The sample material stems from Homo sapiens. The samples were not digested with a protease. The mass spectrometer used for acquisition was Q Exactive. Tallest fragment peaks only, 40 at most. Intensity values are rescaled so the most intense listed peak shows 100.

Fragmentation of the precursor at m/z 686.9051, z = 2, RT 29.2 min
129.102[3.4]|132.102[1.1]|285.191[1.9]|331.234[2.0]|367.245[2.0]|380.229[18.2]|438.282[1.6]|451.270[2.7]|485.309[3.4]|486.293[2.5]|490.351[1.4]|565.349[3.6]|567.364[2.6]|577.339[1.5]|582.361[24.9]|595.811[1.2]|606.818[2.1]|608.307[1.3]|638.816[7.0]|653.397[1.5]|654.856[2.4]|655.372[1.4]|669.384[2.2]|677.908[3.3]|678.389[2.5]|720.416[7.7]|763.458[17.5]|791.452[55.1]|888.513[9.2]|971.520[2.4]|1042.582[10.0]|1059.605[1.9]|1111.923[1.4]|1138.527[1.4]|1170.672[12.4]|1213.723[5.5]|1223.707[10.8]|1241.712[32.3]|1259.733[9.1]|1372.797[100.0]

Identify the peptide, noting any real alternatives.
* LPRAPGQAPPGKAL, firm

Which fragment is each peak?
132.102 y_1, 331.234 y_3, 367.245 b_3, 380.229 internal-PPGK, 438.282 b_4, 451.270 internal-PPGKA, 485.309 y_5, 582.361 y_6, 653.397 y_7, 677.908 precursor-18(2+), 678.389 precursor-17(2+), 720.416 b_7, 763.458 a_8, 791.452 b_8, 888.513 b_9, 1042.582 b_11, 1170.672 b_12, 1213.723 a_13, 1223.707 b_13-18, 1241.712 b_13, 1259.733 y_13

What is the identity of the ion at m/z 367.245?
The signal at m/z 367.245 is annotated b_3: the first 3 residues (LPR), charge 1+.